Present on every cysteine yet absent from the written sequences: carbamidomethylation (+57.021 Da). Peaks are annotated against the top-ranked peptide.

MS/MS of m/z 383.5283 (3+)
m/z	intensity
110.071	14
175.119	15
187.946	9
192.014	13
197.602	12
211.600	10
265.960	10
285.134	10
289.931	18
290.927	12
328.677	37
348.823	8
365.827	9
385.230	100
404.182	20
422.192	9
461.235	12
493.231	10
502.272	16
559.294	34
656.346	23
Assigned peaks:
175.119: y1 +R
502.272: y5
559.294: y6 +G
656.346: y7 +P
328.677: y7^2
285.134: b2 +HF
422.192: b3 +H
211.600: b3^2
493.231: b4 +A
404.182: b3-H2O
110.071: Imm-H
First choice: HFHAPGGNGVR, almost certain, 99%
PTMs: none | Precursor error: -0.4 ppm | Intensity explained: 49% | Backbone bonds with an ion: 6 of 10 | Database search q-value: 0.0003

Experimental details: Recorded for this sample: material: biological traces on historical clothing; extract: SDS-PAGE single band, trypsin digest. The protease used was trypsin. Measurements were performed with Orbitrap Astral as the instrument.